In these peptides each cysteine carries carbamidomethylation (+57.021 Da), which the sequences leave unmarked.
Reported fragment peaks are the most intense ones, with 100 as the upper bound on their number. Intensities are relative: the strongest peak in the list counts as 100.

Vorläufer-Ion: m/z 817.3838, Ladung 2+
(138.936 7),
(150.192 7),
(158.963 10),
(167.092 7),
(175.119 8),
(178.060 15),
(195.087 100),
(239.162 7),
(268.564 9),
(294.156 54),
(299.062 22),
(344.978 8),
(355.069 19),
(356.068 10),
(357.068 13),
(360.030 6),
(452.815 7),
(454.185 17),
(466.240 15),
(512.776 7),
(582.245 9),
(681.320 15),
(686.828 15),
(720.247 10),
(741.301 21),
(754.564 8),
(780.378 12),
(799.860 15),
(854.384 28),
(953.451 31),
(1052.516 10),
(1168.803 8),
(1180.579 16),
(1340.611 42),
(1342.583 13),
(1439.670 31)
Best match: GHVCQVVICDQYR
Est. probability: 99%
PTMs: only the fixed ones | Error: +1.8 ppm | Matched intensity: 66% | Bond coverage: 9 of 12 | Precursor neutral mass: 1632.753 Da | Order taken from the database: G1-H2, C9-D10, Q11-Y12
Peaks accounted for:
167.092  a2
175.119  y1
195.087  b2
294.156  b3
454.185  b4
466.240  y3
582.245  b5
681.320  b6
741.301  y5
780.378  b7
854.384  y6
953.451  y7
1052.516  y8
1180.579  y9
1340.611  y10
1439.670  y11

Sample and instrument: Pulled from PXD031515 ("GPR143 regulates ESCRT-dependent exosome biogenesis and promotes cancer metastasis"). The sample derives from Homo sapiens. Note that the instrument was Q Exactive.